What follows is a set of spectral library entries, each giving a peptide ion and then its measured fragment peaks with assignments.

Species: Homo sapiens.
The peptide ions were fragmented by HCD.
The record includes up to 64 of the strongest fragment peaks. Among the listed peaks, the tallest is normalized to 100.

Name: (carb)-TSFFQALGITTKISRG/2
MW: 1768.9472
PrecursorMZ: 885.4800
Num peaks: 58
120.081 19 imm F
121.101 2
123.074 1
123.081 16
135.081 2
137.095 2
139.075 4
145.061 2 b1
155.107 3
157.133 2
169.072 2
169.086 14
170.398 2
172.990 2
179.107 2
181.122 3
214.083 5 b2-18
219.492 2
226.030 2
227.128 5
232.093 3 b2
245.137 3
254.056 2
262.150 3
267.158 4
270.053 3
276.134 4 int(FQ)
285.168 4
333.155 4
357.552 3
361.151 25 b3-18
375.233 5
379.161 30 b3
423.197 3
439.228 4
455.264 4
458.248 3
526.226 17 b4
527.284 95
546.317 3
614.355 5 y12-17^2
654.283 5 b5
661.397 4 y6
696.413 3 y13^2
725.324 25 b6
762.442 31 y7
764.837 4
875.529 15 y8
876.522 5
932.551 100 y9
965.004 3
1045.636 54 y10
1116.670 56 y11
1227.686 3 y12-17
1244.721 37 y12
1245.743 19
1391.790 16 y13
1466.186 4
P(correct): 0.99

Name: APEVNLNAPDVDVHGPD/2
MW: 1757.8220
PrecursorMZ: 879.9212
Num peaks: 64
102.056 9 imm E
110.072 52 imm H
129.103 8
136.076 10
141.102 31 a2
147.113 7
155.082 9 int(GP)
169.097 44 b2
175.119 6
195.088 11 int(HG)
199.108 8 int(PE-28)
214.119 8 int(VN)
215.139 7
227.103 38 int(PE)
228.134 10 int(NL)
229.119 9 int(EV)
231.098 13 y2
237.135 11 int(VH)
243.134 12
270.145 6 a3
280.130 10 b3-18
288.119 21 y3
298.140 80 b3
326.172 38 int(PEV)
369.214 26 a4
397.209 30 b4
400.231 14
413.214 7 int(NLNA)
425.178 84 y4
440.215 19 int(PEVN)
466.231 7
494.225 16 b5-17
511.252 28 b5
524.247 35 y5
553.300 13 int(PEVNL)
579.315 7
596.341 20 a6
607.310 11 b6-17
624.336 25 b6
639.274 19 y6
663.311 19 int(PDVDVH)
720.330 14 y7-18
721.350 21 b7-17
734.347 8
738.344 10 y7
738.380 11 b7
765.377 9
792.390 19 b8-17
809.416 19 b8
844.401 10 y16^2
848.390 11
871.407 7 precursor-17^2
905.414 10
950.423 100 y9
1021.461 45 y10
1118.480 8 y11-17
1132.542 7
1135.504 61 y11
1235.594 8 b12
1248.589 22 y12
1334.662 7 b13
1345.609 8 y13-17
1362.631 40 y13
1461.699 11 y14
P(correct): 0.99

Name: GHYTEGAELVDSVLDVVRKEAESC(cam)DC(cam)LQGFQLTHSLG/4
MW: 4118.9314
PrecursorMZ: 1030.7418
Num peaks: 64
156.708 4
167.092 12 a2
178.061 17
195.088 100 b2
225.098 11 int(HS)
239.113 9 int(TH)
275.549 4
284.123 7
298.139 4
326.144 4 int(THS)
340.141 4 b3-18
358.151 36 b3
413.215 22 y4
421.219 6
459.198 8 b4
461.002 4
479.718 6 b9^2
502.909 4
514.262 10 y5
529.976 4
716.302 12 b7
755.407 6 y7
794.256 4
810.310 4
811.311 5
845.341 34 b8
900.426 4
902.470 4 y8
913.435 5
958.434 17 b9
959.501 25 y9
976.136 5
1045.167 4
1057.495 6 b10
1087.552 6 y10
1118.453 4
1199.605 8 b22^2
1221.594 7
1235.095 4
1241.553 7 b12-18
1259.576 7 b12
1275.044 4
1305.186 4
1349.641 6
1353.749 7
1359.650 6
1363.636 4
1380.654 5 b25^2
1381.673 7 y24^2
1398.175 4
1418.752 4
1423.697 4
1429.684 6
1449.619 6
1475.716 10 y13
1532.240 11 y27^2
1532.711 13
1582.292 7
1633.794 4
1660.796 4
1694.341 4 y30-17^2
1860.448 4
1902.027 4
1929.058 6
P(correct): 0.99

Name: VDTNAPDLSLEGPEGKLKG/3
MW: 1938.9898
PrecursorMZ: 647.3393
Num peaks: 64
101.072 19
102.056 34 imm E
110.072 16
120.081 54
127.087 23 int(GP-28)
129.103 36
130.087 21
136.076 32
145.061 11
147.113 42
155.082 18 int(GP)
158.093 11
159.077 19 int(EG-28)
169.097 32 int(AP)
173.129 17 int(LS-28)
175.119 25
187.072 24 int(EG)
187.108 60 a2
193.193 18
201.124 21 int(LS)
213.087 39 int(PD)
215.103 57 b2
215.139 12 int(LE-28)
216.098 33 int(TN)
217.083 23 int(DT)
227.104 15 int(PE)
234.145 11
243.134 15 int(LE)
260.198 14
284.125 19 int(APD)
287.135 17 int(TNA)
316.150 14 b3
326.171 24 int(PDL)
331.124 15 int(DTN)
364.719 25 y7^2
393.230 32 y8^2
395.193 15
402.162 21 int(DTNA)
413.205 14 int(PDLS)
501.230 21 b5
502.335 25 y5
525.763 19
554.276 11
616.343 12
638.300 12
639.346 11
655.336 13
676.354 12
703.375 60
711.386 12 y14-18^2
720.392 77 y14^2
728.432 51 y7
755.911 24 y15^2
785.453 100 y8
802.444 36
823.422 14
824.426 17
895.416 11 b9-18
896.496 15
914.499 59 y9
1027.581 30 y10
1107.543 11
1114.613 40 y11
1439.777 27 y14
P(correct): 0.99

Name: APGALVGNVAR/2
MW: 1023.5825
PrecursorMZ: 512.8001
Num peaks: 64
110.072 1
120.081 3
127.087 4 int(PG-28)
129.103 1
136.076 2
141.103 31 a2
143.082 1
147.113 2
155.070 1
155.082 21 int(PG)
158.093 1 y1-17
169.098 17 b2
172.109 3
175.119 12 y1
198.124 4 a3
208.108 1 b3-18
226.119 59 b3
229.131 1 y2-17
242.150 5 int(GAL)
246.157 4 y2
269.162 18 a4
271.141 2 int(VGN)
294.182 3
297.157 24 b4
311.209 15
339.204 24 int(PGAL)
339.243 1
341.217 1 int(GALV)
345.225 1 y3
351.175 1
365.220 3
382.202 1
382.246 15 a5
410.237 15 b5
415.255 1
438.272 11 int(PGALV)
459.269 6 y4
464.288 2
468.276 3
477.282 71 y10^2
481.314 5 a6
482.274 8
499.265 1 y5-17
503.792 1 precursor-18^2
504.284 1 precursor-17^2
509.312 7 b6
516.290 88 y5
544.792 1
564.289 5
589.284 1
598.335 1 y6-17
615.359 96 y6
657.337 4
676.308 1
701.348 5
711.414 2 y7-17
728.443 63 y7
799.481 23 y8
807.357 3
839.486 1
856.502 100 y9
885.467 1
937.529 1
953.551 8 y10
P(correct): 0.99